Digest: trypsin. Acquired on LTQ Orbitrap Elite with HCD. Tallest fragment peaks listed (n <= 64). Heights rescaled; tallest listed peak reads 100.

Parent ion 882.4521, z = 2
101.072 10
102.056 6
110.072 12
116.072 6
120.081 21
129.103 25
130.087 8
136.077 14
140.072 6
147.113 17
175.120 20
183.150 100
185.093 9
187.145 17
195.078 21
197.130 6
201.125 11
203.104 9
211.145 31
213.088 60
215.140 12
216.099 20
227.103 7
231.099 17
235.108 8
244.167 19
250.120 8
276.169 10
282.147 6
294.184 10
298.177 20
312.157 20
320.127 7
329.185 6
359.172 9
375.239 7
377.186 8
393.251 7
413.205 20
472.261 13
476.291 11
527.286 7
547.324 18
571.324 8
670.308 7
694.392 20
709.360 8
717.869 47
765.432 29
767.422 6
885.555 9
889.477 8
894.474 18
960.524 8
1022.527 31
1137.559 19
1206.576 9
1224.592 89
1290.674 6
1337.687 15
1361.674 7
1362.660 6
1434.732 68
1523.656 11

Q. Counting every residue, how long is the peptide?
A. 16 residues.

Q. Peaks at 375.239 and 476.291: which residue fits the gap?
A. With a residue mass of 101.048, threonine (T) matches the gap of 101.052.

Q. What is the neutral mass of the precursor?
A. Evaluating 2 × (m/z − 1.00728) gives 1762.890 Da.

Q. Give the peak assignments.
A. 101.072 immonium Q | 102.056 a1+ | 120.081 immonium F | 175.120 y1+ | 183.150 PI-CO internal | 197.130 VP internal | 201.125 TV internal | 203.104 a2+ | 211.145 PI internal | 213.088 b2-H2O+ | 231.099 b2+ | 276.169 y2+ | 298.177 TVP internal | 312.157 b3-H2O+ | 375.239 y3+ | 413.205 PISD internal | 476.291 y4+ | 547.324 y5+ | 670.308 PISDQE internal | 694.392 y6+ | 709.360 y13-NH3++ | 717.869 y13++ | 765.432 y7+ | 894.474 y8+ | 1022.527 y9+ | 1137.559 y10+ | 1206.576 y11-H2O+ | 1224.592 y11+ | 1337.687 y12+ | 1434.732 y13+

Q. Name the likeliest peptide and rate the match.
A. ETVPISDQEAFATVTR, 0.99

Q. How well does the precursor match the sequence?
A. By calculation the m/z is 882.4441, which means an error of +9.0 ppm.